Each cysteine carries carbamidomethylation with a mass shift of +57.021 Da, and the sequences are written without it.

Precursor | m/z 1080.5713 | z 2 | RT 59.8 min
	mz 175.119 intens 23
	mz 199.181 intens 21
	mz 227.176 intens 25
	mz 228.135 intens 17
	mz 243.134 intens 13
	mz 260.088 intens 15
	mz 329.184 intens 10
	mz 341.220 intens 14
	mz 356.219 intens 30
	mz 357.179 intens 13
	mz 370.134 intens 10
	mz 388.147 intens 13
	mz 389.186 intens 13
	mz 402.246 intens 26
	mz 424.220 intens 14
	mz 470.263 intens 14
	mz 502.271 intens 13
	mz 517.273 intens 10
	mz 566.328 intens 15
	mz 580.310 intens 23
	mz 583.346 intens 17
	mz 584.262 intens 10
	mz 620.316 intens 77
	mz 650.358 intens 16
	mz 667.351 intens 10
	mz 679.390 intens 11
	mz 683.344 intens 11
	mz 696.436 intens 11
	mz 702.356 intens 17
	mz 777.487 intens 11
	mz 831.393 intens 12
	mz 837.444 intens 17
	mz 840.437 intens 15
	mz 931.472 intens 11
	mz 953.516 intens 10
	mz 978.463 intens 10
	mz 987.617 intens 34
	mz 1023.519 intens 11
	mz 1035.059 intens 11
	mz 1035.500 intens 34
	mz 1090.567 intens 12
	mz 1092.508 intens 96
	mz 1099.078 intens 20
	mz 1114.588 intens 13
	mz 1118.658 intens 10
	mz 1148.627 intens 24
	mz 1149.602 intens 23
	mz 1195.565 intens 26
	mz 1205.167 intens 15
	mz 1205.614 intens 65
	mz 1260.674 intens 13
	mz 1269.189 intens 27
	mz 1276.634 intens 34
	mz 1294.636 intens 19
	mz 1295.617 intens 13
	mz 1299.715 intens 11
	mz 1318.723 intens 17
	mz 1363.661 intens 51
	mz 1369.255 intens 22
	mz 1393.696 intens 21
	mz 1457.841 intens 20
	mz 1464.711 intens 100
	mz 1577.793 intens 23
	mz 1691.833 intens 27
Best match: LLELNITSALGGFENADINR
Assignment confidence: firm, 99%
Close rivals: none close
Formula: C94H154N26O32
Error: +2.7 ppm
Explained intensity: 44%
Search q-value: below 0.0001
Taxon: Frankia alni
Measured neutral mass: 2159.128 Da
Order not shown by the fragments: A9-L10, N15-A16, I18-N19
Peak labels: y14 (1464.71); y10 (1092.51); y13 (1363.66); y12 (1276.63); b3 (356.22); y16 (1691.83); y3 (402.25); b2 (227.18); y1 (175.12); y15 (1577.79); a2 (199.18); b5 (583.35); y6 (702.36); internal LN (228.14); internal LNI (341.22); internal LELN (470.26); internal ELN (357.18); internal LE (243.13); y7 (831.39); b6 (696.44); y8 (978.46); internal NIT (329.18); y4 (517.27)
Likely interfering peptide: FSFTALVVVGDADGTVGVGYGK, charge 2, m/z 1080.06; its peaks: y4 (424.22); y6 (580.31); y9 (837.44); y11 (1023.52); y13 (1195.57); y14 (1294.64); y15 (1393.70)

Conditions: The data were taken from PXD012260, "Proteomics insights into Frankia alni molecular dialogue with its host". Sample organism: Frankia alni ACN14a. The sample: strain: ACN14a. The sample was digested using trypsin. The measurements were made on Q Exactive.